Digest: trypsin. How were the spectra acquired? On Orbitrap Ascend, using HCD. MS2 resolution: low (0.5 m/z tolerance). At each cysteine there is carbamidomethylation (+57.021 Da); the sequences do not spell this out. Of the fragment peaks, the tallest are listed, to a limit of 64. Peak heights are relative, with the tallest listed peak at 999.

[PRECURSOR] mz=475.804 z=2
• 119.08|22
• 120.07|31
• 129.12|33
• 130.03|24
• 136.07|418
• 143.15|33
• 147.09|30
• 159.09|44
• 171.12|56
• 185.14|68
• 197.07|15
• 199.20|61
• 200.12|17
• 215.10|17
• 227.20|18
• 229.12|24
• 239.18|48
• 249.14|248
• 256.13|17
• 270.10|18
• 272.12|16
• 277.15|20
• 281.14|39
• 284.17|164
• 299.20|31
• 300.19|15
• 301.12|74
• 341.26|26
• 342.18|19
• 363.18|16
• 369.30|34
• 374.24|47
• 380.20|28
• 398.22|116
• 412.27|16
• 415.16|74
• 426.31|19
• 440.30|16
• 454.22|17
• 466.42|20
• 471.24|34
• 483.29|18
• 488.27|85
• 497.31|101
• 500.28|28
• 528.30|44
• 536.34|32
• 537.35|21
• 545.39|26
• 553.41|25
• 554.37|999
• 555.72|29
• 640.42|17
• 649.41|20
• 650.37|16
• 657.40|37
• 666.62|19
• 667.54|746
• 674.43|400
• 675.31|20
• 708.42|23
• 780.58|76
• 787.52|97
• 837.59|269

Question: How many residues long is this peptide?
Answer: Its length is 9 residues.

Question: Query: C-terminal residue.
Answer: R, arginine.

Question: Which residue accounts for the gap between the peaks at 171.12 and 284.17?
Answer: The spacing comes out at 113.05. That corresponds to leucine or isoleucine (L/I), residue mass 113.08.

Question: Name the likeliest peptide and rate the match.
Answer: LGIIGVVNR(+10) (prob. 0.99)

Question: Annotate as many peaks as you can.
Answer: 143.15: a2, 171.12: b2, 185.14: y1, 249.14: y4(2+), 281.14: y2-18, 284.17: b3, 299.20: y2, 369.30: a4, 380.20: y3-18, 398.22: y3, 497.31: y4, 553.41: b6, 554.37: y5, 667.54: y6, 780.58: y7, 837.59: y8

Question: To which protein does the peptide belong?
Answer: Dynamin-1-like protein (DNM1L, O00429), residues 239 to 247.

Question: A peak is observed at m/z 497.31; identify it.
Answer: What appears at m/z 497.31 is y4, namely the last 4 residues (VVNR), charge 1+.